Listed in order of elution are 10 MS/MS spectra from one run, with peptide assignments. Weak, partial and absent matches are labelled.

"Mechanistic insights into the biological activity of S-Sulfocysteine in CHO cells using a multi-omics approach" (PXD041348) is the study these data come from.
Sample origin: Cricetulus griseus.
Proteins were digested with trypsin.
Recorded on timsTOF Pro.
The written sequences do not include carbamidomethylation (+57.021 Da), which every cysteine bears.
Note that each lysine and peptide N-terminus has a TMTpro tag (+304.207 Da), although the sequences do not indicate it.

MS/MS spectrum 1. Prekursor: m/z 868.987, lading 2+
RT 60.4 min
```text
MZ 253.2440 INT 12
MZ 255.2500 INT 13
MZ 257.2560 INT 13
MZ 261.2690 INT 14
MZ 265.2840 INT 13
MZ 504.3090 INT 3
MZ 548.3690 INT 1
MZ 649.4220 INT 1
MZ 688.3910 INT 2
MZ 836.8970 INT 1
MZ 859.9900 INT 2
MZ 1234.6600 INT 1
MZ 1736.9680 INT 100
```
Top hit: GAAPSPSSETPK
Chance of being right: 90%
Fragment annotation: y2 at 548.3690; y3 at 649.4220; b3 at 504.3090; b5 at 688.3910; p-H2O^2+ at 859.9900; p at 1736.9680

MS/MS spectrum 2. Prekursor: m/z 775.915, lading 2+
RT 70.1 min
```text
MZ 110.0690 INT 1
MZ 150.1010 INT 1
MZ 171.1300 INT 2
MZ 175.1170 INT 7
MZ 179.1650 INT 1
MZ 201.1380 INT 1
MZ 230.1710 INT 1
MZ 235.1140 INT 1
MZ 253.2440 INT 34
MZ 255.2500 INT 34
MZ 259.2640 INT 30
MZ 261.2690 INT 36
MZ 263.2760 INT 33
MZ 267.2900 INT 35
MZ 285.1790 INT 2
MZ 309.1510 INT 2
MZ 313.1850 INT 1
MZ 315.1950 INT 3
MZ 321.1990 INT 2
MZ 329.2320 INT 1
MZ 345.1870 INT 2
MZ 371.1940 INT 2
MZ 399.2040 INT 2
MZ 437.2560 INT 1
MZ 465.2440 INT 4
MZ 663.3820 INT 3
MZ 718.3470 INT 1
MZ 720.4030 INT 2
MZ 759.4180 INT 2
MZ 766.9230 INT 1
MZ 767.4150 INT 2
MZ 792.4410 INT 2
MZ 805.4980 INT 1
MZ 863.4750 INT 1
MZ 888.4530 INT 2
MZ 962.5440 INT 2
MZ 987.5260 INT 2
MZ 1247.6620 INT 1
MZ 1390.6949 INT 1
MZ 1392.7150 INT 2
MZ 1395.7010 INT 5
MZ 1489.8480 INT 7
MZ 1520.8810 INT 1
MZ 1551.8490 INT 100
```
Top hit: CVVGIQANTER
Chance of being right: 90%
Fragment annotation: y1 at 175.1170; y6 at 718.3470; y8 at 888.4530; y9 at 987.5260; b1 at 465.2440; b3 at 663.3820; b4 at 720.4030; b9 at 1247.6620

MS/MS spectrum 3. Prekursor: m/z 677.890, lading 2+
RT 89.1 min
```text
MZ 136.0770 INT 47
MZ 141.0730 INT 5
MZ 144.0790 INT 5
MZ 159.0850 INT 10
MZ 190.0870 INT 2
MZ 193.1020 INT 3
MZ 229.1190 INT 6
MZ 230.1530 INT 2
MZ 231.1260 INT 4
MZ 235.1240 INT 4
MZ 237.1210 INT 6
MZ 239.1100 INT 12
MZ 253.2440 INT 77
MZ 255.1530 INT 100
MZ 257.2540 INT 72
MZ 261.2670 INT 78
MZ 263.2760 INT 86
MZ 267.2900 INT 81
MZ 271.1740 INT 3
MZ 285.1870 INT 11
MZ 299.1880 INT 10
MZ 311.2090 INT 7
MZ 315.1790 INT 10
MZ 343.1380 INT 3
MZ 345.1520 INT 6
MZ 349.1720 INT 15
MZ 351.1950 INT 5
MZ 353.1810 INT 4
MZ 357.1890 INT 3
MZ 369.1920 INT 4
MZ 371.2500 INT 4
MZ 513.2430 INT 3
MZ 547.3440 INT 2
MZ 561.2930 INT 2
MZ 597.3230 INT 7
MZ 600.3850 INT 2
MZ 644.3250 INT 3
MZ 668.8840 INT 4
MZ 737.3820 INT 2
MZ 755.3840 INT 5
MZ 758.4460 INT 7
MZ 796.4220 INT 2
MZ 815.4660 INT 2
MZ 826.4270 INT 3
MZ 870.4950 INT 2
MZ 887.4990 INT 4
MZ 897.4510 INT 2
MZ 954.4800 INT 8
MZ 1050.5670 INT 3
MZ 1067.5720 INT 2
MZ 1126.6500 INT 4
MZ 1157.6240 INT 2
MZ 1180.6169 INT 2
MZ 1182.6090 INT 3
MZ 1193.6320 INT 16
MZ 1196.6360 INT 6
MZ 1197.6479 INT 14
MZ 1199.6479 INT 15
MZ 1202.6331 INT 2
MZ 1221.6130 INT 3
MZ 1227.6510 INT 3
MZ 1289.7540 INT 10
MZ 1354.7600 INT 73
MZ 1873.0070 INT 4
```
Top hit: YEASAAGLIR
Chance of being right: 85%
Fragment annotation: y6 at 600.3850; y8 at 758.4460; y9 at 887.4990; b2 at 597.3230; b4 at 755.3840; b5 at 826.4270; b6 at 897.4510; b7 at 954.4800; b8 at 1067.5720; y2-NH3 at 271.1740; b4-H2O at 737.3820; p-H2O^2+ at 668.8840; p at 1354.7600; immonium Y at 136.0770

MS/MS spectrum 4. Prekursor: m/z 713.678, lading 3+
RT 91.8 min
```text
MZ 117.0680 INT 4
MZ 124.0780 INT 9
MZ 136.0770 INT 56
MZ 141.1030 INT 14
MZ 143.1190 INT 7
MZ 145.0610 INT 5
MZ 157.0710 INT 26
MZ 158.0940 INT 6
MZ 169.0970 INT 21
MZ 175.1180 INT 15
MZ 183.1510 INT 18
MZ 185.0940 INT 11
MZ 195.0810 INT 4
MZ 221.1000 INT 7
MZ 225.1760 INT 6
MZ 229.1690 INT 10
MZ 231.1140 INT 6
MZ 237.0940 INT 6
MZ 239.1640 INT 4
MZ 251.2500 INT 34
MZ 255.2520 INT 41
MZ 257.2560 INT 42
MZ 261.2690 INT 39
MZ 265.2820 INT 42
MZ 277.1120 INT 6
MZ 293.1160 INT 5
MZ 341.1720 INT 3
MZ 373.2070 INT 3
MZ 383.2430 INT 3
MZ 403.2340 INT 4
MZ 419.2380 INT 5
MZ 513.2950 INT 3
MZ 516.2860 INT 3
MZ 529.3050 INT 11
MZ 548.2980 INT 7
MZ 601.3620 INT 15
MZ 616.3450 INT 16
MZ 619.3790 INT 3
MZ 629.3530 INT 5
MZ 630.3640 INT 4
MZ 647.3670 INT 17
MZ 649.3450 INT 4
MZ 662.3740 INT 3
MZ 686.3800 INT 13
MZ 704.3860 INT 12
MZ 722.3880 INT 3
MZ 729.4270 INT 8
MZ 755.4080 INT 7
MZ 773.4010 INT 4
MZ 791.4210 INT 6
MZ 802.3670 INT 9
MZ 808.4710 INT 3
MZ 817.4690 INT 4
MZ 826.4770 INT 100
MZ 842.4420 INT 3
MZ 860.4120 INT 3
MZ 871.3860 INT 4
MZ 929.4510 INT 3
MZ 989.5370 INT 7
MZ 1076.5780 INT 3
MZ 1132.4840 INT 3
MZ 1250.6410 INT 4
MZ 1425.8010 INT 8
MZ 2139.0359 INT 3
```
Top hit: SSS[Phospho]VGSSSSYPISPAVSR
Chance of being right: 50%
Other contenders: SS[Phospho]SVGSSSSYPISPAVSR (prob. 35%); S[Phospho]SSVGSSSSYPISPAVSR (prob. 15%)
Fragment annotation (first sequence): y1 at 175.1180; y5 at 529.3050; y6 at 616.3450; y7 at 729.4270; y8 at 826.4770; y9 at 989.5370; y10 at 1076.5780; y12 at 1250.6410; b5 at 802.3670; y1-NH3 at 158.0940; y8-H2O at 808.4710; b3-H3PO4 at 548.2980; b4-H3PO4 at 647.3670; b5-H3PO4 at 704.3860; b6-H3PO4 at 791.4210; b6-H2O at 871.3860; b9-H2O at 1132.4840; p at 2139.0359; immonium Y at 136.0770

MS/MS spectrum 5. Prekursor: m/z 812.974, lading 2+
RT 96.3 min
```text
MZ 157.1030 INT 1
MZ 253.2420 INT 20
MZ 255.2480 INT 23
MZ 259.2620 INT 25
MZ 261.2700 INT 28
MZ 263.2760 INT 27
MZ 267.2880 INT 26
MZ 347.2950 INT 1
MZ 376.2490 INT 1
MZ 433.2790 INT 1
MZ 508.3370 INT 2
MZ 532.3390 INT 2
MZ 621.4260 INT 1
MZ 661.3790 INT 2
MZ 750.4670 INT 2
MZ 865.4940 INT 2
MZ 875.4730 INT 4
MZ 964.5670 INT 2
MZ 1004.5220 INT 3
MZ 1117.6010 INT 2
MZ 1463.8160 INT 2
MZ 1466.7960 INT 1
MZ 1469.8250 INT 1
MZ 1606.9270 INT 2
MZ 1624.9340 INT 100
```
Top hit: AGVEVDELGK
Chance of being right: 90%
Fragment annotation: y2 at 508.3370; y3 at 621.4260; y4 at 750.4670; y5 at 865.4940; y6 at 964.5670; b1 at 376.2490; b2 at 433.2790; b3 at 532.3390; b4 at 661.3790; b6 at 875.4730; b7 at 1004.5220; b8 at 1117.6010; p at 1624.9340

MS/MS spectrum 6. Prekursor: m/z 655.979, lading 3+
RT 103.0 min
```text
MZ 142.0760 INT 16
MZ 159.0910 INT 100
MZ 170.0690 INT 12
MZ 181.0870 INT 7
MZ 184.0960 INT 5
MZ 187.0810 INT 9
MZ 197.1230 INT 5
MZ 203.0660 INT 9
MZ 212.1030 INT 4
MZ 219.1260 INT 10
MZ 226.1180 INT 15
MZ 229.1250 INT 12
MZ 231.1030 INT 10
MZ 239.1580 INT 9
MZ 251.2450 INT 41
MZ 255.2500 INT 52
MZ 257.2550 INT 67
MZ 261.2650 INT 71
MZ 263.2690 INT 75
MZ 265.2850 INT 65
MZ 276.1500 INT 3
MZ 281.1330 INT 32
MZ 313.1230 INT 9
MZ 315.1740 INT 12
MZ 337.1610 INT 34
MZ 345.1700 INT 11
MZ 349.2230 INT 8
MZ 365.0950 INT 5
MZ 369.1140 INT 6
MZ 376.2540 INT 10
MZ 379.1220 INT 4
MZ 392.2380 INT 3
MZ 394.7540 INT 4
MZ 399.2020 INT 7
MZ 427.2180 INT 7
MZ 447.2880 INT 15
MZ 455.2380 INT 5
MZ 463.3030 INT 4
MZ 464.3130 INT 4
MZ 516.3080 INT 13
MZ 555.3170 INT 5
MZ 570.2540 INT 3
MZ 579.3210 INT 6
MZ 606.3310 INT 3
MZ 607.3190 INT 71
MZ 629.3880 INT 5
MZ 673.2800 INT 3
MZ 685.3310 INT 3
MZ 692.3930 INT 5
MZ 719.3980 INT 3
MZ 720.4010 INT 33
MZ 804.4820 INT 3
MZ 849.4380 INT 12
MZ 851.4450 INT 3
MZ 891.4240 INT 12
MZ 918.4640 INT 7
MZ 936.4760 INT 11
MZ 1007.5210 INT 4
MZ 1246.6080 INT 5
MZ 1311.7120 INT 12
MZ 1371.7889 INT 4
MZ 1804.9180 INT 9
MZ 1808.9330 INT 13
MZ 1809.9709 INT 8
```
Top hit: AACLESAQEPAGAWSN
Chance of being right: 75%
Fragment annotation: b1 at 376.2540; b2 at 447.2880; b3 at 607.3190; b4 at 720.4010; b5 at 849.4380; b6 at 936.4760; b7 at 1007.5210; y2-NH3 at 203.0660; b6-H2O at 918.4640; b9-H2O at 1246.6080; a3 at 579.3210; int(PAG) at 226.1180; immonium W at 159.0910

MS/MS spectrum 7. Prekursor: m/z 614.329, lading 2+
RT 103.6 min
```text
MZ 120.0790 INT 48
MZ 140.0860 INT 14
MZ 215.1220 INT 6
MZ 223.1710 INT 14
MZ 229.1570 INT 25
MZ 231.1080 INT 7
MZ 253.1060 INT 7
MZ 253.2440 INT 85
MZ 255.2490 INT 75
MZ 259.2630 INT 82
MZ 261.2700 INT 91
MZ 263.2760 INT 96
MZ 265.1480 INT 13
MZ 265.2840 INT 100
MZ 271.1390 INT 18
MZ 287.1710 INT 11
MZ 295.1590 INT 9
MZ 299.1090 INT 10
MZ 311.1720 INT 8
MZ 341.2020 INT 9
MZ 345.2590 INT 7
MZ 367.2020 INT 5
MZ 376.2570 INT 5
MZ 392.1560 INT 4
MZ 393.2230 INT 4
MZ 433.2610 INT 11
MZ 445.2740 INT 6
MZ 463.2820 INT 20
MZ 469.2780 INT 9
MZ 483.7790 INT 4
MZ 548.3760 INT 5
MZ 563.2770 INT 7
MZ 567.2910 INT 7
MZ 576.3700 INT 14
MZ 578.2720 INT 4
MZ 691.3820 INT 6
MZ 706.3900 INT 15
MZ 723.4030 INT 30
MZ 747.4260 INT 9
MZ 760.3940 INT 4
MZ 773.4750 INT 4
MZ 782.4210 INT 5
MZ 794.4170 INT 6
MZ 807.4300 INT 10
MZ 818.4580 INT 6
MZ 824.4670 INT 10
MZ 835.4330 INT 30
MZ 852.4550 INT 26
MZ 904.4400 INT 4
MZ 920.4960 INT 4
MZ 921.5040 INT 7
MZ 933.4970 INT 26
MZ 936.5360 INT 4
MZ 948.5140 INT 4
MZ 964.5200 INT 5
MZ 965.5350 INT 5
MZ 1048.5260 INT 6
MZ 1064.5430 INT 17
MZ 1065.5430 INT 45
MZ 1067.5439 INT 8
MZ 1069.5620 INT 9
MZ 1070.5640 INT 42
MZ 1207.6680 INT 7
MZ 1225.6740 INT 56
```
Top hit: ASLNGADIY
Chance of being right: 65%
Fragment annotation: b1 at 376.2570; b2 at 463.2820; b3 at 576.3700; b5 at 747.4260; b6 at 818.4580; b7 at 933.4970; b2-H2O at 445.2740; a3 at 548.3760

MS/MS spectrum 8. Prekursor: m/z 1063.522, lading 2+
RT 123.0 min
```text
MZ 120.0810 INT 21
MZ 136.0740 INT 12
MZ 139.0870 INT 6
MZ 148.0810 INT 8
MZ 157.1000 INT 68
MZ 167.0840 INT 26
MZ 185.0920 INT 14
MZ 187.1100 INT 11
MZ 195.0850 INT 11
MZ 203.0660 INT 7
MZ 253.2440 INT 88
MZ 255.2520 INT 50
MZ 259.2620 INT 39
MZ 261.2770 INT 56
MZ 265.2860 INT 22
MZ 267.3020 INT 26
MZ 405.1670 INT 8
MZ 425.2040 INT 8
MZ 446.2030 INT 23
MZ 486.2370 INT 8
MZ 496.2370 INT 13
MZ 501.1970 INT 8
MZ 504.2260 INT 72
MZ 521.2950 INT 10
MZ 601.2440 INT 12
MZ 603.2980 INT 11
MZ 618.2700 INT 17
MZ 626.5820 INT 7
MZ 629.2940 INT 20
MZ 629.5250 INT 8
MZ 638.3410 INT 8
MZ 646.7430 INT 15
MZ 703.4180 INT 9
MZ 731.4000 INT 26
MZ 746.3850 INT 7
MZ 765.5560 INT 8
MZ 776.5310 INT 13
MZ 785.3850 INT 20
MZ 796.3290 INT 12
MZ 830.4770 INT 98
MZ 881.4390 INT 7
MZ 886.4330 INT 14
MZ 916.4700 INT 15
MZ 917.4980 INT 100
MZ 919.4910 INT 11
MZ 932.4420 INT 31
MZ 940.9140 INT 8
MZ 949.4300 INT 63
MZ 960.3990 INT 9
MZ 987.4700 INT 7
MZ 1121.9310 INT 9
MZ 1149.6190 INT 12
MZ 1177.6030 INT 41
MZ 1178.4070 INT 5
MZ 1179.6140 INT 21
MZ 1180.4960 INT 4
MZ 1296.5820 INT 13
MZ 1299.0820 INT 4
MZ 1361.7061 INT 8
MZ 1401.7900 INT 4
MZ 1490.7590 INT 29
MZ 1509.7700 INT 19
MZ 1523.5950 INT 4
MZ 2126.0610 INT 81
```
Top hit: GGPGSAVSPYPSFNPSSDV
Chance of being right: 90%
Fragment annotation: y5 at 504.2260; y6 at 618.2700; y9 at 949.4300; y12 at 1296.5820; b6 at 731.4000; b7 at 830.4770; b8 at 917.4980; b10 at 1177.6030; b12 at 1361.7061; y6-NH3 at 601.2440; b13-H2O at 1490.7590; a10 at 1149.6190; int(PSFN) at 446.2030; immonium F at 120.0810; immonium Y at 136.0740

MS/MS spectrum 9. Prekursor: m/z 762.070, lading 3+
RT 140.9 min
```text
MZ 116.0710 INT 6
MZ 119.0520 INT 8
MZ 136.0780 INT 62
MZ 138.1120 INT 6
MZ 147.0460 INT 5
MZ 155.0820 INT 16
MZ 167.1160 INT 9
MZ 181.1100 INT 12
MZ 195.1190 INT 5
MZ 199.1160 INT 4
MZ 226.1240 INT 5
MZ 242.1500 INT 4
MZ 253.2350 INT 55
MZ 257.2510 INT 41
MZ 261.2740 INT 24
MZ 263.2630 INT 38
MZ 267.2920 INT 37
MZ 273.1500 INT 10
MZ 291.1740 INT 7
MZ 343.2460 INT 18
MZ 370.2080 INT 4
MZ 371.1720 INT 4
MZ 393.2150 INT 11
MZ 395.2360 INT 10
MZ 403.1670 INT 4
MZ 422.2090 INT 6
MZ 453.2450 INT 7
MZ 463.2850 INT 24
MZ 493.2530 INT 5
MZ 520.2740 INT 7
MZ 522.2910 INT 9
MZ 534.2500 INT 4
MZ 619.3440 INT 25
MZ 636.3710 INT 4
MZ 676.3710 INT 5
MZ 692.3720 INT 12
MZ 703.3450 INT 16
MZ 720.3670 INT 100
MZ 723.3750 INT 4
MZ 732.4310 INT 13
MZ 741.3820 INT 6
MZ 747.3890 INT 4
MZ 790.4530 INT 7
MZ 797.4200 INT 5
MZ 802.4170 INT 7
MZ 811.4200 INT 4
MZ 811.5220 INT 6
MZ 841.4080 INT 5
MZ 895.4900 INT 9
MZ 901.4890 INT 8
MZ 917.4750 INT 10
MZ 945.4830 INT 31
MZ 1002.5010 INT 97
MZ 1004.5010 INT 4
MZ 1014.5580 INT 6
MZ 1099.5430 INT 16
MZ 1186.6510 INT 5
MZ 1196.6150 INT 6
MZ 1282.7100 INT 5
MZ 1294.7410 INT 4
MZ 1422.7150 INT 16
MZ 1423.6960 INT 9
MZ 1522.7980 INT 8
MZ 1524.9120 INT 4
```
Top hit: TGPCPQGPPPEVVIYQQL
Chance of being right: 90%
Fragment annotation: y11 at 1282.7100; b2 at 463.2850; b4 at 720.3670; b6 at 945.4830; b7 at 1002.5010; b8 at 1099.5430; b9 at 1196.6150; b11 at 1422.7150; y2-H2O at 242.1500; y3-H2O at 370.2080; y4-NH3 at 534.2500; a4 at 692.3720; int(PPEVV) at 522.2910; int(PPPEVV) at 619.3440; immonium Y at 136.0780

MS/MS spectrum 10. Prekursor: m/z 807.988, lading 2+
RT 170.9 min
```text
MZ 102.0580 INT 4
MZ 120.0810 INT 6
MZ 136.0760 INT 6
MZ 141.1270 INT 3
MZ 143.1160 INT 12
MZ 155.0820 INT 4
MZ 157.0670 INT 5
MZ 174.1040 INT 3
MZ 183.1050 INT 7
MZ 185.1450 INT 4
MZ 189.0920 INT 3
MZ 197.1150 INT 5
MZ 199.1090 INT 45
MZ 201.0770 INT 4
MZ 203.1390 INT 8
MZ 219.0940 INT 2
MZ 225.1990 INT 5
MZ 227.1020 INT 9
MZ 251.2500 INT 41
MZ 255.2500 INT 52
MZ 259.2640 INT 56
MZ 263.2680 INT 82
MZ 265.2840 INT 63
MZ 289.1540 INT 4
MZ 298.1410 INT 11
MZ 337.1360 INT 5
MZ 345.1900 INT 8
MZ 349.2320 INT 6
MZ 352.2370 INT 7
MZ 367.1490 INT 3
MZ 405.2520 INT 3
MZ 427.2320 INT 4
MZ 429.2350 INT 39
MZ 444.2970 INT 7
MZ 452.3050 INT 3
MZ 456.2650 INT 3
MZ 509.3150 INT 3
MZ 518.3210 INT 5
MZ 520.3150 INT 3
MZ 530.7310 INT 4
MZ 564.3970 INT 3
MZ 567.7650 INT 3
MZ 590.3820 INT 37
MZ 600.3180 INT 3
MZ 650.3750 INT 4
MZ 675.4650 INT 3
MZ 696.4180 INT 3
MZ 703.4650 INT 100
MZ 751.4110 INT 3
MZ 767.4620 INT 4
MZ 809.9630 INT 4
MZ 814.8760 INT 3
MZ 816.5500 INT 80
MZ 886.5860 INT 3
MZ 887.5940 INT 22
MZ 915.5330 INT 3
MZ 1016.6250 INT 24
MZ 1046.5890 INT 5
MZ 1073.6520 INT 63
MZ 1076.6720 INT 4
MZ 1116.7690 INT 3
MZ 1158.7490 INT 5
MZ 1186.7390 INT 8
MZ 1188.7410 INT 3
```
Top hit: TIAIIAEGIPEAL
Chance of being right: 99%
Fragment annotation: y2 at 203.1390; y4 at 429.2350; b3 at 590.3820; b4 at 703.4650; b5 at 816.5500; b6 at 887.5940; b7 at 1016.6250; b8 at 1073.6520; b9 at 1186.7390; a9 at 1158.7490; int(PE-CO) at 199.1090; int(PE) at 227.1020; int(PEA) at 298.1410